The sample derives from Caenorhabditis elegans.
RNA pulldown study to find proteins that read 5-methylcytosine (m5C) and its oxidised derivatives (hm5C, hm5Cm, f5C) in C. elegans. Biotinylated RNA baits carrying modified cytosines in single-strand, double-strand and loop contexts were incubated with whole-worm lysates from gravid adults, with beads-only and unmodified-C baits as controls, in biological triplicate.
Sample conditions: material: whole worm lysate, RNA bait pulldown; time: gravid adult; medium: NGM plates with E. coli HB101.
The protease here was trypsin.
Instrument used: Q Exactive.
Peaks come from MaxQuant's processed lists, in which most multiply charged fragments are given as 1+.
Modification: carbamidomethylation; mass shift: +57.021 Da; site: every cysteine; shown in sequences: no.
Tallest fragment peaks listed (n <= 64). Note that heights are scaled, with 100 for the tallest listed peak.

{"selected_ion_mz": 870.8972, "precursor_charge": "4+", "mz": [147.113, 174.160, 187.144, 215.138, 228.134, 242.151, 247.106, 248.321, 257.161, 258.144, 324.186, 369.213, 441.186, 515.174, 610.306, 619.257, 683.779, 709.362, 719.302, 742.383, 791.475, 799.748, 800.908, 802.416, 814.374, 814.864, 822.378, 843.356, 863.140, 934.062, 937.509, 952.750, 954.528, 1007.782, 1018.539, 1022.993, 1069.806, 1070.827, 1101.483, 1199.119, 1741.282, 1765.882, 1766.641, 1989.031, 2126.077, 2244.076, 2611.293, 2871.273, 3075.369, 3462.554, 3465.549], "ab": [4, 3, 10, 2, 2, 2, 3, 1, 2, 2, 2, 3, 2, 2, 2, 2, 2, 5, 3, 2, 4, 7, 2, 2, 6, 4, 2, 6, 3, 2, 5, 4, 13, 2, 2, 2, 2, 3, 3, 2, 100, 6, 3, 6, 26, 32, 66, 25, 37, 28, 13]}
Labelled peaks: y1+ 147.11, y5+ 610.31, y10++ 619.26, y11++ 683.78, y12++ 719.30, b8+ 954.53, b14+ 1765.88, b18+ 2244.08, b23+ 2871.27, b25+ 3075.37, y2-H2O+ 257.16, y2-NH3+ 258.14, b8-NH3+ 937.51
Likeliest peptide: IDLLLDRN[+0.9840]TFREYDMFAEHTCNDFGMQK
Assignment confidence: about even
Also possible: IDLLLDR[+0.9840]NTFREYDMFAEHTCNDFGMQK - less likely
From protein: Propionyl-CoA carboxylase beta chain, mitochondrial (pccb-1, Q20676) | Protein positions: 68-95 | Precursor neutral mass: 3479.560 Da